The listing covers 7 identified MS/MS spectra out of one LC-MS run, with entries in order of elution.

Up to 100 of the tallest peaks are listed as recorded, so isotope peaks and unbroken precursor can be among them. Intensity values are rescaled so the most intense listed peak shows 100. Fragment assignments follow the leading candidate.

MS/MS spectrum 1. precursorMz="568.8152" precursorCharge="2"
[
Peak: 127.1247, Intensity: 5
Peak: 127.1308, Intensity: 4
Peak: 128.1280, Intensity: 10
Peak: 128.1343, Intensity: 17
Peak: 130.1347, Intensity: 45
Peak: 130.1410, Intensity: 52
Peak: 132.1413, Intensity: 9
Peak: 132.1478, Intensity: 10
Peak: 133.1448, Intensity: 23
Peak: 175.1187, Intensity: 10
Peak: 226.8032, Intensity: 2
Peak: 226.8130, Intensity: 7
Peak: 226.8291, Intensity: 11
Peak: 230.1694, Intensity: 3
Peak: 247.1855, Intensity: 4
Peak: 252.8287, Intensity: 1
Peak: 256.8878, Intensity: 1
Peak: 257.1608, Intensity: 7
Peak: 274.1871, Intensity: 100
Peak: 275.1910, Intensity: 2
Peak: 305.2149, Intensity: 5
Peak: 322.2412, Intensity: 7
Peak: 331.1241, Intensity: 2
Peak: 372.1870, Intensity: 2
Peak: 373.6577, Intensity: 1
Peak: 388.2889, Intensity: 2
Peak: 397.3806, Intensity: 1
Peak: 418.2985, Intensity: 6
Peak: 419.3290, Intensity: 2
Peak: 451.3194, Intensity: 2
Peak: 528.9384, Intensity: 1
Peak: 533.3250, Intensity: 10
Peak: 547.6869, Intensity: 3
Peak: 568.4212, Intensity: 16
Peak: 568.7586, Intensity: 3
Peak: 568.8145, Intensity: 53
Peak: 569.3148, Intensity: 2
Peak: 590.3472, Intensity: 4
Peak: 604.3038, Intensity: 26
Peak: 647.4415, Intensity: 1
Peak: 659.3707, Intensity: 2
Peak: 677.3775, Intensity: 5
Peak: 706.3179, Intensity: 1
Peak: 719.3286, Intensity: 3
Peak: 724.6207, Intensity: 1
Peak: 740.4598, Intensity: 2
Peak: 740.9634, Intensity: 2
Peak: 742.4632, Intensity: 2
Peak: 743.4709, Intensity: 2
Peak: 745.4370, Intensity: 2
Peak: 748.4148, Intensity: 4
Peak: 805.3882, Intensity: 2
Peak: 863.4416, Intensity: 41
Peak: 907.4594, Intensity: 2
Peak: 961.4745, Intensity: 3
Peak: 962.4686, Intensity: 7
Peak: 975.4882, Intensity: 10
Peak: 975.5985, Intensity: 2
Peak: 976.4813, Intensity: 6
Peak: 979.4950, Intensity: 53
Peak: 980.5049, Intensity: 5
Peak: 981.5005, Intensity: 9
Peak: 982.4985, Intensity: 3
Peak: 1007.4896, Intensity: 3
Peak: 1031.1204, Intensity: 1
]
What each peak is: 127.1247 is tag reporter | 127.1308 is tag reporter | 128.1280 is tag reporter | 128.1343 is tag reporter | 130.1347 is tag reporter | 130.1410 is tag reporter | 132.1413 is tag reporter | 132.1478 is tag reporter | 133.1448 is tag reporter | 175.1187 is y1+ | 257.1608 is y2-NH3+ | 274.1871 is y2+ | 275.1910 is y2+ M+1 | 305.2149 is whole tag | 331.1241 is internal DGSA | 372.1870 is y3-NH3+ | 418.2985 is b1+ | 533.3250 is b2+ | 568.8145 is p++ | 569.3148 is p++ M+1 | 590.3472 is b3+ | 604.3038 is y6+ | 659.3707 is b4-H2O+ | 677.3775 is b4+ | 719.3286 is y7+ | 748.4148 is b5+ | 863.4416 is b6+
Candidate: (+304.21)-LDGSADVR, almost certain, 99%

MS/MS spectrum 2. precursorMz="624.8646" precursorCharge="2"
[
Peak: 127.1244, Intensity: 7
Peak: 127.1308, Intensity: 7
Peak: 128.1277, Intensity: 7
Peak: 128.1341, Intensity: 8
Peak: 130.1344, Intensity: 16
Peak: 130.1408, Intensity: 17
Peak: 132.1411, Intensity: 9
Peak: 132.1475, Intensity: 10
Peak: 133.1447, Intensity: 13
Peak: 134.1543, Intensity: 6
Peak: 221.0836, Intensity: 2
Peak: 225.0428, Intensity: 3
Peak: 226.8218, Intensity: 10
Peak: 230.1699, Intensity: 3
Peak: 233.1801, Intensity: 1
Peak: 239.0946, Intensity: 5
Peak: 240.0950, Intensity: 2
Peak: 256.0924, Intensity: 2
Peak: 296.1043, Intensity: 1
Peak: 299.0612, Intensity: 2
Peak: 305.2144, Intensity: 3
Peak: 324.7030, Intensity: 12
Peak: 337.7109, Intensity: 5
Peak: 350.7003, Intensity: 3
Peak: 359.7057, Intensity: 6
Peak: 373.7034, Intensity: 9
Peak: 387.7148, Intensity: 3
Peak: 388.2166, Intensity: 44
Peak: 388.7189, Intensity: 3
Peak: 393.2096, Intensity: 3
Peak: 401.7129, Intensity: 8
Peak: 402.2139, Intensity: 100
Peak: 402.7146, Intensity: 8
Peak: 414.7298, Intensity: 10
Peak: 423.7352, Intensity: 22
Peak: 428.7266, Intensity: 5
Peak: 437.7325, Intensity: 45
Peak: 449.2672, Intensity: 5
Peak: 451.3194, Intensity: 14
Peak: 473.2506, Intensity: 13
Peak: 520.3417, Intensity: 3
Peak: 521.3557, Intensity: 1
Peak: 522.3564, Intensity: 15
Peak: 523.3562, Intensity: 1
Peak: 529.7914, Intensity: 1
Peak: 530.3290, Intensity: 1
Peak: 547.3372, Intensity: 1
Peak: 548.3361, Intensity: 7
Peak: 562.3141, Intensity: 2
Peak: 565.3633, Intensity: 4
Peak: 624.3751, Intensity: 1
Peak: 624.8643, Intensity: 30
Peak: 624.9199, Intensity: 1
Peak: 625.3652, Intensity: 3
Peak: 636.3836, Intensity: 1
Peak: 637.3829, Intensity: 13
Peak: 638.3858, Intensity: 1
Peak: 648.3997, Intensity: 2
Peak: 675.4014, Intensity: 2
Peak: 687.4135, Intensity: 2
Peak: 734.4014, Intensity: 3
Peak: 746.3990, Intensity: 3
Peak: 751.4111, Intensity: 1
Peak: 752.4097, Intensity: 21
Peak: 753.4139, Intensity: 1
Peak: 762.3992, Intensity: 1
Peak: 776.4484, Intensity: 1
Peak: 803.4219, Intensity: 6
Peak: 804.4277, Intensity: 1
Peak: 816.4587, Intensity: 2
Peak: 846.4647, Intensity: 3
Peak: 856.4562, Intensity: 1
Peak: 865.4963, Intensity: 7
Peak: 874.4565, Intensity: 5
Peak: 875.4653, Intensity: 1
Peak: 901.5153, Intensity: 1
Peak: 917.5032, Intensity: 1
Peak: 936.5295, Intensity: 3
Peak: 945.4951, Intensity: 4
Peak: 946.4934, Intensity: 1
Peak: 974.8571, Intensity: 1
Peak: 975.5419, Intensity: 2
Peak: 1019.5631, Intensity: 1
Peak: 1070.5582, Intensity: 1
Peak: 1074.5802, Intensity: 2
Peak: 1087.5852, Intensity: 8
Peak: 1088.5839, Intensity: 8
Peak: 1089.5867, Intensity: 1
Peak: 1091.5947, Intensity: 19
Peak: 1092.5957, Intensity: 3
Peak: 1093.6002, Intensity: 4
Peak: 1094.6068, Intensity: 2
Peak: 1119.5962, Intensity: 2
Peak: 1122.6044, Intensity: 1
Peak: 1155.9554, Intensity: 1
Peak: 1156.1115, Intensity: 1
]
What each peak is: 127.1244 is tag reporter | 127.1308 is tag reporter | 128.1277 is tag reporter | 128.1341 is tag reporter | 130.1344 is tag reporter | 130.1408 is tag reporter | 132.1411 is tag reporter | 132.1475 is tag reporter | 133.1447 is tag reporter | 134.1543 is tag reporter | 305.2144 is whole tag | 562.3141 is b2+ | 624.8643 is p++ | 625.3652 is p++ M+1 | 675.4014 is b3+ | 687.4135 is y6+ | 776.4484 is b4+ | 816.4587 is y7+ | 975.5419 is b6+
Candidate: (+304.21)-QEITQAVR, highly likely, 90%

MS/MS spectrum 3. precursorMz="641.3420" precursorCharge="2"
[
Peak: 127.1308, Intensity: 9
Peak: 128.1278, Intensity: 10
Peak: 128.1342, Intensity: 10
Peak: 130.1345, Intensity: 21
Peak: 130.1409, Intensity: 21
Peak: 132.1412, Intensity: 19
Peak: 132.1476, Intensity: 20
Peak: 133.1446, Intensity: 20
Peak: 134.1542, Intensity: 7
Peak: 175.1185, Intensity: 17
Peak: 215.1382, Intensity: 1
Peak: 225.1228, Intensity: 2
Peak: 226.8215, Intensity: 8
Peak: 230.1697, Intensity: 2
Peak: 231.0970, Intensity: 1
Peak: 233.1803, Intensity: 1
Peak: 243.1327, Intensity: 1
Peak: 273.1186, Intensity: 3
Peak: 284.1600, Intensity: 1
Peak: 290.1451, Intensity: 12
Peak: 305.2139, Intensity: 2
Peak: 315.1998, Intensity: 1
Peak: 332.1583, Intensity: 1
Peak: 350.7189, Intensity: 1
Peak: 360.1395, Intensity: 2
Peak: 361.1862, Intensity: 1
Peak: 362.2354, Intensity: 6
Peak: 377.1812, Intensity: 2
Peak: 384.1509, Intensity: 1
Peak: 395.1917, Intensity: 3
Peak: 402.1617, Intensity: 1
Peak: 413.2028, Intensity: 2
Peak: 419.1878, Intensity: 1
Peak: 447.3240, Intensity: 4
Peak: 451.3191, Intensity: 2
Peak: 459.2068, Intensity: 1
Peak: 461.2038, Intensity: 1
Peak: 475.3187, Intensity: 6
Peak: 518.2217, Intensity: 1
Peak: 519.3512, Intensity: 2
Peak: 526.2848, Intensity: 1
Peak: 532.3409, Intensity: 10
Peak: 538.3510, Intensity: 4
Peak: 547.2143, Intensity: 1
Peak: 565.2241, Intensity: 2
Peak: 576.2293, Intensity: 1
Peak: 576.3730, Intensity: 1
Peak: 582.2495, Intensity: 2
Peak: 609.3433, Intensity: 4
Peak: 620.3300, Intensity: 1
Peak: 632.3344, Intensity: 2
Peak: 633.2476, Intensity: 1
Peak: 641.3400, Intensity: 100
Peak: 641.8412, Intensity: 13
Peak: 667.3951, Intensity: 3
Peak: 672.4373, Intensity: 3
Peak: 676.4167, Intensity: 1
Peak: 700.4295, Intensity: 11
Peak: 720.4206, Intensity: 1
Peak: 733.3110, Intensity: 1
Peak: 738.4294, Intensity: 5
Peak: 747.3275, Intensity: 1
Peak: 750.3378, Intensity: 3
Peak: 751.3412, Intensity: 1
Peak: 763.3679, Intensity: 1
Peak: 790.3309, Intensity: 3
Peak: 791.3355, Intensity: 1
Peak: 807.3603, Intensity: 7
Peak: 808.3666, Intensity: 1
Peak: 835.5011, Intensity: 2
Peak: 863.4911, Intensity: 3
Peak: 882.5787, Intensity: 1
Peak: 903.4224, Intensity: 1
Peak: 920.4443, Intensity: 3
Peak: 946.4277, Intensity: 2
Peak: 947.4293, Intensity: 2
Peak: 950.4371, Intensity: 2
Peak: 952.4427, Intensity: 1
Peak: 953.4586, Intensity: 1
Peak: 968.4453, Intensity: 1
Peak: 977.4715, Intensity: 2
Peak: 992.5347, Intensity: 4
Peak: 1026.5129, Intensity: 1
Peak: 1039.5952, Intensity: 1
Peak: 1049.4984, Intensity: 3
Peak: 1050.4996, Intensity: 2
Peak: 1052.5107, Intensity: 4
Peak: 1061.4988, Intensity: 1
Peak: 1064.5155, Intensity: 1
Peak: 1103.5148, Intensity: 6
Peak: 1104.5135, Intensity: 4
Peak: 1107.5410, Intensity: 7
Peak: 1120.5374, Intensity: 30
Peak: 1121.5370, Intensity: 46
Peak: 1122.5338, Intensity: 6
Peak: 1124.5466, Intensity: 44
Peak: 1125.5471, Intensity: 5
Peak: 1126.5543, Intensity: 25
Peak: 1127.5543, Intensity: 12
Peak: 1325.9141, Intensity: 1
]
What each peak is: 127.1308 is tag reporter | 128.1278 is tag reporter | 128.1342 is tag reporter | 130.1345 is tag reporter | 130.1409 is tag reporter | 132.1412 is tag reporter | 132.1476 is tag reporter | 133.1446 is tag reporter | 134.1542 is tag reporter | 175.1185 is y1+ | 273.1186 is y2-NH3+ | 290.1451 is y2+ | 305.2139 is whole tag | 332.1583 is internal PAY | 362.2354 is b1+ | 402.1617 is y3-NH3+ | 419.1878 is y3+ | 447.3240 is a2+ | 461.2038 is internal PAYE | 475.3187 is b2+ | 532.3409 is b3+ | 565.2241 is y4-NH3+ | 576.2293 is internal PAYED | 582.2495 is y4+ | 632.3344 is p-H2O++ | 641.3400 is p++ | 641.8412 is p++ M+1 | 672.4373 is a5+ | 700.4295 is b5+ | 733.3110 is y6-NH3+ | 750.3378 is y6+ | 751.3412 is y6+ M+1 | 790.3309 is y7-NH3+ | 791.3355 is y7-NH3+ M+1 | 807.3603 is y7+ | 808.3666 is y7+ M+1 | 835.5011 is a6+ | 863.4911 is b6+ | 903.4224 is y8-NH3+ | 920.4443 is y8+ | 992.5347 is b7+
Candidate: (+304.21)-GIGPAYEDR, almost certain, 99%

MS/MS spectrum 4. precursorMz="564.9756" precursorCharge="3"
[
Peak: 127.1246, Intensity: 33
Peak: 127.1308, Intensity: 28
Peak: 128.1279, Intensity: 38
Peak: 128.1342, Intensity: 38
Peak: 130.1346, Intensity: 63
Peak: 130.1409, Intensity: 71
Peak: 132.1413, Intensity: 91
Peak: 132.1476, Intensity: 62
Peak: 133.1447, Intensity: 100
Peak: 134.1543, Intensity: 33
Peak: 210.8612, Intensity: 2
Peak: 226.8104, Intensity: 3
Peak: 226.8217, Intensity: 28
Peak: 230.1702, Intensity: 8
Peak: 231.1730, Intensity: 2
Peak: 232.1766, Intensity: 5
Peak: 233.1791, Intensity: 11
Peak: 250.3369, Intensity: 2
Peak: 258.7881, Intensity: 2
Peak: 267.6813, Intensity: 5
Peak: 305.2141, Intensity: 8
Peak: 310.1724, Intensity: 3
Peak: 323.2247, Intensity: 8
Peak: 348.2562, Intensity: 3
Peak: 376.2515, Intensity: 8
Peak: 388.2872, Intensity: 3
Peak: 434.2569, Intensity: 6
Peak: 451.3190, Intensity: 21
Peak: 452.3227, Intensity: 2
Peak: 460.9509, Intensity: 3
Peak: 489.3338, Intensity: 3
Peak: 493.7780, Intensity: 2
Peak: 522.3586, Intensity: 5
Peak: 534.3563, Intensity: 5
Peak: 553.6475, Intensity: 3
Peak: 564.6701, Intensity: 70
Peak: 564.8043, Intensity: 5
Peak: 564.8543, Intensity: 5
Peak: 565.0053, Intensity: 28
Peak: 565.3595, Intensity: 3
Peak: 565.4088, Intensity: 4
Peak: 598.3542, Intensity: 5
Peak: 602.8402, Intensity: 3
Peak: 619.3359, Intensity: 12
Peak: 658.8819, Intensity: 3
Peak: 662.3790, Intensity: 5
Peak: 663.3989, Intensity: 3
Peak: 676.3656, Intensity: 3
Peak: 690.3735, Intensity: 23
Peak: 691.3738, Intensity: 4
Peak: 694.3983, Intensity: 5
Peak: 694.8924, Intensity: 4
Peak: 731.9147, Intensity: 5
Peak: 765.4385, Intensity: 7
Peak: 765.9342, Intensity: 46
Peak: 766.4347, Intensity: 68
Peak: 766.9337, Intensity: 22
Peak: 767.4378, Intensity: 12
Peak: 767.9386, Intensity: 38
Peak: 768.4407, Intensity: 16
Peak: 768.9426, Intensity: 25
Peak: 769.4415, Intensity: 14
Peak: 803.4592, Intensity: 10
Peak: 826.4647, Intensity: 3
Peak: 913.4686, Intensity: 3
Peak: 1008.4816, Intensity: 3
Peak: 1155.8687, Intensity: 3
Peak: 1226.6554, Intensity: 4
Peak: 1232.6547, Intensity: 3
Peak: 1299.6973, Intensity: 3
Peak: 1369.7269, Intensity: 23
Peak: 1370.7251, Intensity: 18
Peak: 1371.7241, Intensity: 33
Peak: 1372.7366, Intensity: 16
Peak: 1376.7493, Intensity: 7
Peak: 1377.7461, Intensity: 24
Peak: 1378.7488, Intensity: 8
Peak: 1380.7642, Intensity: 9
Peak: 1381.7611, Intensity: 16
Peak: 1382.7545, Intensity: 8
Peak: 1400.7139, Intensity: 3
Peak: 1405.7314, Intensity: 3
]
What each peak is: 127.1246 is tag reporter | 127.1308 is tag reporter | 128.1279 is tag reporter | 128.1342 is tag reporter | 130.1346 is tag reporter | 130.1409 is tag reporter | 132.1413 is tag reporter | 132.1476 is tag reporter | 133.1447 is tag reporter | 134.1543 is tag reporter | 305.2141 is whole tag | 434.2569 is b1+ | 451.3190 is y1+ | 452.3227 is y1+ M+1 | 534.3563 is y2-CH4SO+ | 598.3542 is y2+ | 619.3359 is b3+ | 662.3790 is a4+ | 663.3989 is y3-CH4SO+ | 690.3735 is b4+ | 691.3738 is b4+ M+1 | 803.4592 is b5+ | 826.4647 is y4-CH4SO+
Candidate: (+304.21)-EQGAIYEM(+15.99)K(+304.21), highly likely, 90%

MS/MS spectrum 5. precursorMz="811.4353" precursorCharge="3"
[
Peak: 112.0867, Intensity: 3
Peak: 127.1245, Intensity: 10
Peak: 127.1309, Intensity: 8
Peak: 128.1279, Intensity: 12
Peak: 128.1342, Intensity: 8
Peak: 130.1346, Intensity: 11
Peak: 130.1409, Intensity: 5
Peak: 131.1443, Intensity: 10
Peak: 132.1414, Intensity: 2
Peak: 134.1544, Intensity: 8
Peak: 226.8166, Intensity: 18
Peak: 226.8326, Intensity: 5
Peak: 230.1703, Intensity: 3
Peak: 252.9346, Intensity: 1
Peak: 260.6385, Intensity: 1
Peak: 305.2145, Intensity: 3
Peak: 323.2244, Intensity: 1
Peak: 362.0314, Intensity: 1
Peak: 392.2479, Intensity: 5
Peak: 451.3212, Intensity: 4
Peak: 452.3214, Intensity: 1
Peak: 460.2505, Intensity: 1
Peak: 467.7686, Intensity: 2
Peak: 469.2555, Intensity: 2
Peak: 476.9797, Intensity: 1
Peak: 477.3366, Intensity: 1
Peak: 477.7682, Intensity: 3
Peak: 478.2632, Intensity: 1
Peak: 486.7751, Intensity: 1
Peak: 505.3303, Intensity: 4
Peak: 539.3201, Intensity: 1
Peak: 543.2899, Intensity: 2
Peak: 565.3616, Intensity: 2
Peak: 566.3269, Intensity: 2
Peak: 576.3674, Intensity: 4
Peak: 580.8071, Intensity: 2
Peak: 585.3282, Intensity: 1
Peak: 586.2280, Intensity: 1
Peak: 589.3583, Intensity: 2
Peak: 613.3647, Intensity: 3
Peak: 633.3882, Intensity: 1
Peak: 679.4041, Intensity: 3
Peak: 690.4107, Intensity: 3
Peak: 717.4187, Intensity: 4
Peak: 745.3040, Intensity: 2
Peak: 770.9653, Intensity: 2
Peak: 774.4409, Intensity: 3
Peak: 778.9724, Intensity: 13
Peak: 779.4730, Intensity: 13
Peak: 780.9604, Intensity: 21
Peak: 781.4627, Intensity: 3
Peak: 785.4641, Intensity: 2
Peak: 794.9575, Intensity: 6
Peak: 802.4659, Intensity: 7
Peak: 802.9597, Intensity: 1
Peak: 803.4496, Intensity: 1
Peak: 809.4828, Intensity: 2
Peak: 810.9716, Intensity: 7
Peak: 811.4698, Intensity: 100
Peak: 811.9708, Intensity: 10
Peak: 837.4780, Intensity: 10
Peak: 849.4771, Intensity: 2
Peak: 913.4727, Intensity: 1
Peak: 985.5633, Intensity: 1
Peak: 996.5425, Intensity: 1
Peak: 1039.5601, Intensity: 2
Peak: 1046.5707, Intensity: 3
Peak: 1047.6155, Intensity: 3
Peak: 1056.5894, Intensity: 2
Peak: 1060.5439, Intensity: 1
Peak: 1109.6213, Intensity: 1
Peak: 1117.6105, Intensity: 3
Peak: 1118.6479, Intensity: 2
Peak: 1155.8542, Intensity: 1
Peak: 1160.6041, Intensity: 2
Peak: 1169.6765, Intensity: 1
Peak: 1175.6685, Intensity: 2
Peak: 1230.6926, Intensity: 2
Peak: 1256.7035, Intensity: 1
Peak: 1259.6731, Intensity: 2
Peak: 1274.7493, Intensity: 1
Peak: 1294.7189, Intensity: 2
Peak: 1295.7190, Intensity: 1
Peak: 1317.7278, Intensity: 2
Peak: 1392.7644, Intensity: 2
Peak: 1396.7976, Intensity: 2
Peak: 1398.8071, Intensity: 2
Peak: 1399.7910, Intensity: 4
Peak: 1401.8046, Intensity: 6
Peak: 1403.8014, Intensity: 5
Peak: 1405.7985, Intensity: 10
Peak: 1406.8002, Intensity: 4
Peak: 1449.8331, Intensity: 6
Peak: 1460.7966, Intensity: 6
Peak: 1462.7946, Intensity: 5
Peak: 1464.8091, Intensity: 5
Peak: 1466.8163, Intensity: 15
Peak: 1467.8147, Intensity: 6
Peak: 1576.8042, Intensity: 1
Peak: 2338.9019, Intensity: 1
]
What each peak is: 127.1245 is tag reporter | 127.1309 is tag reporter | 128.1279 is tag reporter | 128.1342 is tag reporter | 130.1346 is tag reporter | 130.1409 is tag reporter | 131.1443 is tag reporter | 132.1414 is tag reporter | 134.1544 is tag reporter | 305.2145 is whole tag | 451.3212 is y1+ | 452.3214 is y1+ M+1 | 565.3616 is y2+ | 589.3583 is b3+ | 679.4041 is y3+ | 717.4187 is b4+ | 774.4409 is b5+ | 849.4771 is y5-CH4SO+ | 913.4727 is y5+ | 996.5425 is y6-CH4SO+ | 1060.5439 is y6+ | 1109.6213 is y7-CH4SO+ | 1160.6041 is b9+ | 1259.6731 is b10+
Candidate: (+304.21)-GINQGPTMGVIFSM(+15.99)NNK(+304.21), highly likely, 90%

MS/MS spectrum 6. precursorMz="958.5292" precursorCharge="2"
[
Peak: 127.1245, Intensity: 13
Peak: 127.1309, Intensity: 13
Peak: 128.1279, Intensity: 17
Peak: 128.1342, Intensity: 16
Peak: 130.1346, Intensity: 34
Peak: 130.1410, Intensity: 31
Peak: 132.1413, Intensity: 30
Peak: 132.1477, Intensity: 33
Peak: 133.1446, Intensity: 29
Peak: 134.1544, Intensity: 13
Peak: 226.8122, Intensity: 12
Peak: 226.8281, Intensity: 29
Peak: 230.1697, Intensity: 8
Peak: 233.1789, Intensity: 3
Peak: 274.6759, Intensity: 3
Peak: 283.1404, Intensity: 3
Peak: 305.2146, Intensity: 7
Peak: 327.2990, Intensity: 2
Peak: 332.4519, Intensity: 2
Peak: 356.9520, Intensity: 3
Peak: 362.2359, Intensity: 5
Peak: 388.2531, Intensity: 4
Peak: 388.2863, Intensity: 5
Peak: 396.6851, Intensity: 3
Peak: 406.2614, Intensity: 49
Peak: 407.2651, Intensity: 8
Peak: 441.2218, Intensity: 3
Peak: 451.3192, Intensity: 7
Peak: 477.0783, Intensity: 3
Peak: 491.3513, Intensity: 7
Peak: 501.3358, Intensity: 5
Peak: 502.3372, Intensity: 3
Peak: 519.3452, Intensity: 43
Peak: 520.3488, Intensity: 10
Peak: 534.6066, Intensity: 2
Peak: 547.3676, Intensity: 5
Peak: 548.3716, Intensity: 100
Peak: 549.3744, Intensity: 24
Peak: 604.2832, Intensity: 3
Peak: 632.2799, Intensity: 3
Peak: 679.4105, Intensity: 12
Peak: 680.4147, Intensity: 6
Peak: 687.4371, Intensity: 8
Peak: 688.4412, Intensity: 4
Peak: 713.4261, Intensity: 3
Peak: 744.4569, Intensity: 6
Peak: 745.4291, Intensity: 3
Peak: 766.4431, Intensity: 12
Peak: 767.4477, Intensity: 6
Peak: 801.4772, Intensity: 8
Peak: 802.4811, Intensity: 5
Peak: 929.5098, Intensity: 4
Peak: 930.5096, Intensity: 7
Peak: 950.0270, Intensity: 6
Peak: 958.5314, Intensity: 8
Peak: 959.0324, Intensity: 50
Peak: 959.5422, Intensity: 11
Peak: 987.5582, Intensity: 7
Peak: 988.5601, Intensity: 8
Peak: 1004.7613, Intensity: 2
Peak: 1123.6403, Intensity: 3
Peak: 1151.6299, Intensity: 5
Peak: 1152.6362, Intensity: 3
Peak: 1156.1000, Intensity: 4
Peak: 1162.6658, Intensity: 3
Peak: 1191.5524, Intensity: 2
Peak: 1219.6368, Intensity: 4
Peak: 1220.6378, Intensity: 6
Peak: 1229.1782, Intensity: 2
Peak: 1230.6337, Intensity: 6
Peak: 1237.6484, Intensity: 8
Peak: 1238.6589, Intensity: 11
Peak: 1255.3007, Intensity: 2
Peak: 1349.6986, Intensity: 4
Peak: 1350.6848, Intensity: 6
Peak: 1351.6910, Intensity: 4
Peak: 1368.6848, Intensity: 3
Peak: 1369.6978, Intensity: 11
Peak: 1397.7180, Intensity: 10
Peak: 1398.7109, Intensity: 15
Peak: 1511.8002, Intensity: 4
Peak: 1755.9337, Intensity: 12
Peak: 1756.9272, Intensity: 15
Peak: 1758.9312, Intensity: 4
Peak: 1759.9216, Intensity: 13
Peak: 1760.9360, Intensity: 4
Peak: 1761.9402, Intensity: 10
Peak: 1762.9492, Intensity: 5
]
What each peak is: 127.1245 is tag reporter | 127.1309 is tag reporter | 128.1279 is tag reporter | 128.1342 is tag reporter | 130.1346 is tag reporter | 130.1410 is tag reporter | 132.1413 is tag reporter | 132.1477 is tag reporter | 133.1446 is tag reporter | 134.1544 is tag reporter | 283.1404 is internal PAGG | 305.2146 is whole tag | 406.2614 is b1+ | 407.2651 is b1+ M+1 | 451.3192 is y1+ | 491.3513 is a2+ | 501.3358 is b2-H2O+ | 502.3372 is b2-H2O+ M+1 | 519.3452 is b2+ | 520.3488 is b2+ M+1 | 548.3716 is y2+ | 549.3744 is y2+ M+1 | 632.2799 is internal PAGGWY | 679.4105 is y3+ | 680.4147 is y3+ M+1 | 687.4371 is b4+ | 688.4412 is b4+ M+1 | 744.4569 is b5+ | 766.4431 is y4+ | 767.4477 is y4+ M+1 | 801.4772 is b6+ | 802.4811 is b6+ M+1 | 929.5098 is y5+ | 950.0270 is p-NH3++ | 958.5314 is p++ | 987.5582 is b7+ | 988.5601 is b7+ M+1 | 1219.6368 is b9-H2O+ | 1237.6484 is b9+ | 1238.6589 is b9+ M+1 | 1350.6848 is b10-H2O+ | 1351.6910 is b10-H2O+ M+1 | 1368.6848 is b10+ | 1397.7180 is y10+ | 1398.7109 is y10+ M+1
Candidate: (+304.21)-TLPAGGWYSMPK(+304.21), almost certain, 99%

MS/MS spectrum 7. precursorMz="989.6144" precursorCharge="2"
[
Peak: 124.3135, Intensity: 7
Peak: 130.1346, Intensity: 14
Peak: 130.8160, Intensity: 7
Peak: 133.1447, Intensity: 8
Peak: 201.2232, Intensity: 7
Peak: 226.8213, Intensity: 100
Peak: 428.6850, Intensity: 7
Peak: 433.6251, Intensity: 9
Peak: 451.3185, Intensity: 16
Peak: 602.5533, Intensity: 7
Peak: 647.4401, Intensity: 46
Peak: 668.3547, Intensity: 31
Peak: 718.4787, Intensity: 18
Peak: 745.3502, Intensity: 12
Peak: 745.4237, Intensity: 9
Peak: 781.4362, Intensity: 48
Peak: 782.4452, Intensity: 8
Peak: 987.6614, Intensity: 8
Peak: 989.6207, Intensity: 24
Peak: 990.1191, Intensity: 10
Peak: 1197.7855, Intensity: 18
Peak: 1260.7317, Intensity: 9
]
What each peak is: 130.1346 is tag reporter | 133.1447 is tag reporter | 451.3185 is y1+ | 647.4401 is y3+ | 668.3547 is b3+ | 718.4787 is y4+ | 781.4362 is b4+ | 782.4452 is b4+ M+1 | 987.6614 is y7+ | 1197.7855 is y9+ | 1260.7317 is b9+
Candidate: (+304.21)-EYALPIGLVAPVK(+304.21), almost certain, 99%

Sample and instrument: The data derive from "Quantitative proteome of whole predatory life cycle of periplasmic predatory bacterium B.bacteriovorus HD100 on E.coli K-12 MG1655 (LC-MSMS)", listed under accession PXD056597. Species of origin: Bdellovibrio bacteriovorus HD100. Recorded for this sample: strain: HD100 and K-12 MG1655; material: cell pellet; genotype: wild type; medium: Ca/HEPES buffer. The peptides come from proteins digested with trypsin. Instrument used: Orbitrap Fusion Lumos.